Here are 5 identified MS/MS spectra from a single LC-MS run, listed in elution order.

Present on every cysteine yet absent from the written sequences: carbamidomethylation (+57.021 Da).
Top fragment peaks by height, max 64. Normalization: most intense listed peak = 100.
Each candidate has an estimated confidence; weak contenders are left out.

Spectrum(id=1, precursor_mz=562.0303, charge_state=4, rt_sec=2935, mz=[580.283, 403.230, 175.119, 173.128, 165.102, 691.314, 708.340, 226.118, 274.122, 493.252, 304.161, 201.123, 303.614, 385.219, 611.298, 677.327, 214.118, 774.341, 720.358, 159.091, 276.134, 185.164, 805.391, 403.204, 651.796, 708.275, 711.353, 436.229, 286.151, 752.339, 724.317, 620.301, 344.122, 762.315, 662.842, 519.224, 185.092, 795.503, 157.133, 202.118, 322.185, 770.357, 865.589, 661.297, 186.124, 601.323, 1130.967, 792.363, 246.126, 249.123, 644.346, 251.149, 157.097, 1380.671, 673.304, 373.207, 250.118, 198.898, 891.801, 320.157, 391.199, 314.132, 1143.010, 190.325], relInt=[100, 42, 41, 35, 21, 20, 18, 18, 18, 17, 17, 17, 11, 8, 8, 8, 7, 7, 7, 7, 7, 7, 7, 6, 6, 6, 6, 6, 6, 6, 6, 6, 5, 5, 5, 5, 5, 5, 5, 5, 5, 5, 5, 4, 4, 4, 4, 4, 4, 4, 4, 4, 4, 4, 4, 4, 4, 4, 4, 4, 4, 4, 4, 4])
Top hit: LCNYLSHHLTISPQSGNFR selected as M+1 [strong, 90%]
Calculated monoisotopic mass: 2243.0906 Da
Backbone bonds with an ion: 9 of 18
Marked peaks: int(SP-CO) (157.097) | int(LS-CO) (173.128) | y1 (175.119) | int(SP) (185.092) | int(LS) (201.123) | int(PQ) (226.118) | a2 (246.126) | int(HL) (251.149) | b2 (274.122) | y2 (322.185) | int(NYL) (391.199) | y7 2+ (403.204) | y3 (436.229) | y4 (493.252) | y5 (580.283) | y11-H2O 2+ (601.323) | b10-H2O 2+ (611.298) | b10 2+ (620.301) | y6-NH3 (691.314) | y6 (708.340) | b12-H2O 2+ (711.353) | b12 2+ (720.358) | y7 (805.391)

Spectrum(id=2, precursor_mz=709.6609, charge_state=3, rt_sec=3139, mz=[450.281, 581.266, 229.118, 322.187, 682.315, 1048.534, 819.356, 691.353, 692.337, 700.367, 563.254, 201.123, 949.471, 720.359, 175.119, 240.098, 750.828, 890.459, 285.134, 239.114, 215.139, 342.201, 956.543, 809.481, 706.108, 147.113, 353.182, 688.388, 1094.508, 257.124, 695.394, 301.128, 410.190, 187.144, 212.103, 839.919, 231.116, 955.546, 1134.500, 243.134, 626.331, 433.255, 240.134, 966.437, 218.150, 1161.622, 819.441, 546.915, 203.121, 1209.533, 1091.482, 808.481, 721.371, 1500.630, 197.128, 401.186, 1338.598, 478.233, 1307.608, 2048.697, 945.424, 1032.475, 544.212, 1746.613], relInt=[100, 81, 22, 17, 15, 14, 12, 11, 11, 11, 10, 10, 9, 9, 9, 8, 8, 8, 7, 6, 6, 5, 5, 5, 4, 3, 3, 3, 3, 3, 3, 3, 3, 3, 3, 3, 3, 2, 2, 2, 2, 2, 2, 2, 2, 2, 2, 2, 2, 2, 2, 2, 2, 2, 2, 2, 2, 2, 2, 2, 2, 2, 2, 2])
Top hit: VELFHYQDGAFHTEYNR selected as M+1 [strong, 90%]
Calculated monoisotopic mass: 2124.9654 Da
Backbone bonds with an ion: 11 of 16
Marked peaks: y1 (175.119) | a2 (201.123) | b2 (229.118) | b3 (342.201) | y6-H2O 2+ (401.186) | y6 2+ (410.190) | int(HYQD) (544.212) | y4-H2O (563.254) | y4 (581.266) | b5 (626.331) | y5 (682.315) | y12 2+ (750.828) | y13 2+ (819.356) | y7 (966.437) | b8 (1032.475) | y9 (1094.508) | y10 (1209.533) | b11 (1307.608) | y12 (1500.630)

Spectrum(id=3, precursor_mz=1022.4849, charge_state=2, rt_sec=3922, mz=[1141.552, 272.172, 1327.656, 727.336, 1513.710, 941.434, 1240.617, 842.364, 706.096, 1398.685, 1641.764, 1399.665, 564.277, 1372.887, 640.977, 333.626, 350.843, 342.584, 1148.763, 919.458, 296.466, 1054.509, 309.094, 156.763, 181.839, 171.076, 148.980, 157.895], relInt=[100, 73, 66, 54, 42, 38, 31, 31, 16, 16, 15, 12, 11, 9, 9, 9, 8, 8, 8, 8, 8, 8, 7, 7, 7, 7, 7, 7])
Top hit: VSNTQDASVSIVDYYEPR selected as M+1 [strong, 90%]
Calculated monoisotopic mass: 2041.9593 Da
Backbone bonds with an ion: 12 of 17
Marked peaks: y2 (272.172) | y4 (564.277) | y5 (727.336) | y6 (842.364) | y7 (941.434) | y8 (1054.509) | y9 (1141.552) | y10 (1240.617) | y11 (1327.656) | y12 (1398.685) | y13 (1513.710) | y14 (1641.764)

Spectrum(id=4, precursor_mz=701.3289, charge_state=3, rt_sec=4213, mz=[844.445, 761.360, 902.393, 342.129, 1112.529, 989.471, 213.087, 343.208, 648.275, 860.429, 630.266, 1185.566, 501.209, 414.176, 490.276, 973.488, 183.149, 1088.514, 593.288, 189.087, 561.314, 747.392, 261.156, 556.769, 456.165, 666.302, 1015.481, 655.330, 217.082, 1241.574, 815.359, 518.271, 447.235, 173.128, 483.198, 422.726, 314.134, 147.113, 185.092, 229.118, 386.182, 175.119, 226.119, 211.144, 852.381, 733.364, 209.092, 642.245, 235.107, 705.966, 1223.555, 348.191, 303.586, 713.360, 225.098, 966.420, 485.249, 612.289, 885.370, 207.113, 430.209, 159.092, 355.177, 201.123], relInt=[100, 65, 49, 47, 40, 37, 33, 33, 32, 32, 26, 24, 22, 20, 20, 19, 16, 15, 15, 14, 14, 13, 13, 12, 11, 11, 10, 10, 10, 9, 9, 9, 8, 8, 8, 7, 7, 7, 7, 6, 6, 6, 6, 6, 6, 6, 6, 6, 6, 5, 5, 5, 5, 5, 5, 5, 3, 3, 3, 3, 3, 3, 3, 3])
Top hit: [Carbamyl]-AYHSFLVEPISCHAWNK [strong, 90%]
Calculated monoisotopic mass: 2100.9840 Da
Backbone bonds with an ion: 10 of 16
Marked peaks: y1 (147.113) | immonium W (159.092) | y2 (261.156) | int(SFL) (348.191) | y3-NH3 (430.209) | y3 (447.235) | int(SCHA) (456.165) | int(HSFL) (485.249) | y4 (518.271) | y9 2+ (556.769) | y10-H2O 2+ (612.289) | y5 (655.330) | int(PISCHA) (666.302) | y6 (815.359) | y7-NH3 (885.370) | y7 (902.393) | y8 (1015.481) | y9 (1112.529) | y10-H2O (1223.555) | y10 (1241.574)

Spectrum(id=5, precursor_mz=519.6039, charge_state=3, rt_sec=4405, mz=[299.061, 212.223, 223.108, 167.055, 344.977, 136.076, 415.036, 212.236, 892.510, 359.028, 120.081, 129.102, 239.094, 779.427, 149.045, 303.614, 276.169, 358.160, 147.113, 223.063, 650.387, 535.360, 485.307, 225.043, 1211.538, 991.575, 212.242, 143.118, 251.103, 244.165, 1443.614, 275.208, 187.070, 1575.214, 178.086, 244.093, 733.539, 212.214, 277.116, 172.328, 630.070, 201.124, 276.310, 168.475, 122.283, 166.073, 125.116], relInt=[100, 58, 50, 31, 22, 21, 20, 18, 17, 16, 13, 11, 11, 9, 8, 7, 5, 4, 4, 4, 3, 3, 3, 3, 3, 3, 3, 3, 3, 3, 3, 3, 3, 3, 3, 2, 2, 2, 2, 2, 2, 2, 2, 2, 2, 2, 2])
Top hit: SYQDAVLEDIFKK selected as M+1 [strong, 90%]
Calculated monoisotopic mass: 1554.7930 Da
Backbone bonds with an ion: 8 of 12
Marked peaks: immonium F (120.081) | y1-H2O (129.102) | immonium Y (136.076) | y1 (147.113) | a2 (223.108) | b2 (251.103) | y2 (275.208) | int(LED) (358.160) | y4 (535.360) | y5 (650.387) | y6 (779.427) | y7 (892.510) | y8 (991.575)

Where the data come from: The sample was sourced from Homo sapiens. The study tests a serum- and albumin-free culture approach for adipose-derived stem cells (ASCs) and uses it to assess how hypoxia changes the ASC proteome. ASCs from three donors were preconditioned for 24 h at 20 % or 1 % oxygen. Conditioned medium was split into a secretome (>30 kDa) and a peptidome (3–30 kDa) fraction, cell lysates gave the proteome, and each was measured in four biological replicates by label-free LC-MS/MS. Conditioned medium fractionated with 30 kDa and 3 kDa spin filters; cell lysate short SDS-PAGE and in-gel digestion; nanoUPLC C18 reversed phase coupled to a Q Exactive Plus, positive mode, top-12 HCD, label-free. Recorded for this sample: strain: primary adipose-derived stem cells; medium: StemPro E8 serum- and albumin-free medium; time: 24 h preconditioning; method: nanoUPLC C18 reversed phase, Q Exactive Plus, positive mode, label-free. Digested with trypsin. Ions fragmented via HCD.